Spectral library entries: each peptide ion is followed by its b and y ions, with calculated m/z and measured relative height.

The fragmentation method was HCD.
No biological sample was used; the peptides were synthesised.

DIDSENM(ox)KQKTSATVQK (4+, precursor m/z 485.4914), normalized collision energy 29
570.949[100] (y_15^3)
147.113[21] (y_1)
532.607[16] (y_14^3)
229.118[12] (b_2)
633.357[8] (y_6)
690.369[4] (y_12^2)
754.891[4] (y_13^2)
734.404[4] (y_7)
503.596[3] (y_13^3)
275.171[3] (y_2)
460.582[2] (y_12^3)
431.753[1] (y_8^2)

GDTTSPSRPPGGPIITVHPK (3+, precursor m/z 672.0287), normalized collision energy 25
776.952[100] (y_15^2)
820.468[36] (y_16^2)
870.991[17] (y_17^2)
462.183[5] (b_5)
244.166[3] (y_2)
606.859[3] (y_12^2)
274.103[3] (b_3)
728.425[3] (y_14^2)
694.425[2] (y_6)
452.784[2] (y_8^2)
581.341[2] (y_5)
802.369[2] (b_8)
921.515[2] (y_18^2)
1110.517[1] (b_12)
375.151[1] (b_4)
1633.854[1] (b_17)
807.509[1] (y_7)
381.224[1] (y_3)
684.909[1] (y_13^2)
1212.710[1] (y_12)

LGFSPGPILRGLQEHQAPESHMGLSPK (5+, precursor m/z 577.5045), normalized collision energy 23
171.113[100] (b_2)
827.101[90] (y_23^3)
318.181[65] (b_3)
405.213[59] (b_4)
428.721[54] (y_8^2)
856.435[51] (y_8)
795.071[27] (b_22^3)
856.111[24] (y_24^3)
559.287[21] (b_6)
632.344[16] (y_6)
541.769[15] (y_10^2)
794.750[14] (y_22^3)
775.743[10] (y_21^3)
147.113[9] (y_1)
501.303[9] (y_5)
596.961[9] (y_16^3)
641.316[7] (y_12^2)
244.166[6] (y_2)
473.566[6] (y_13^3)
502.266[4] (b_5)

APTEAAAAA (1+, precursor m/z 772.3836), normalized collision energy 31
399.187[100] (b_4)
541.262[92] (b_6)
470.225[89] (b_5)
612.299[78] (b_7)
683.336[17] (b_8)
270.145[13] (b_3)
169.097[13] (b_2)
161.092[7] (y_2)

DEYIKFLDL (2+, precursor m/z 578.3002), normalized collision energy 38
245.077[100] (b_2)
408.140[44] (b_3)
132.102[41] (y_1)
247.129[33] (y_2)
635.376[28] (y_5)
796.388[9] (b_6)
748.460[7] (y_6)
521.224[6] (b_4)
507.281[4] (y_4)
360.213[2] (y_3)
911.524[2] (y_7)
909.472[2] (b_7)
1024.499[1] (b_8)
649.319[1] (b_5)

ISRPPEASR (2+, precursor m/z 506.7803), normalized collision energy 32
656.336[100] (y_6)
357.224[48] (b_3)
328.672[26] (y_6^2)
333.188[24] (y_3)
680.373[22] (b_6)
175.119[21] (y_1)
838.442[13] (b_8)
751.410[10] (b_7)
406.722[8] (y_7^2)
450.238[7] (y_8^2)
559.283[6] (y_5)
201.123[5] (b_2)
262.151[2] (y_2)
419.725[2] (b_8^2)

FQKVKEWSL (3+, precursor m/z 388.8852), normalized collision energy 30
132.102[100] (y_1)
276.134[57] (b_2)
503.298[32] (b_4)
219.134[24] (y_2)
517.277[15] (b_8^2)
404.229[8] (b_3)
760.435[7] (b_6)
761.419[7] (y_6)
509.290[7] (y_8^2)
473.761[6] (b_7^2)
380.721[4] (b_6^2)
662.351[4] (y_5)
405.213[2] (y_3)
631.393[2] (b_5)
445.261[2] (y_7^2)

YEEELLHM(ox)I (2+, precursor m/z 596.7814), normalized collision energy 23
900.450[100] (y_7)
293.113[77] (b_2)
416.196[28] (y_3)
529.280[21] (y_4)
422.156[20] (b_3)
642.364[18] (y_5)
1029.492[16] (y_8)
531.234[15] (b_8^2)
771.407[14] (y_6)
279.137[11] (y_2)
132.102[9] (y_1)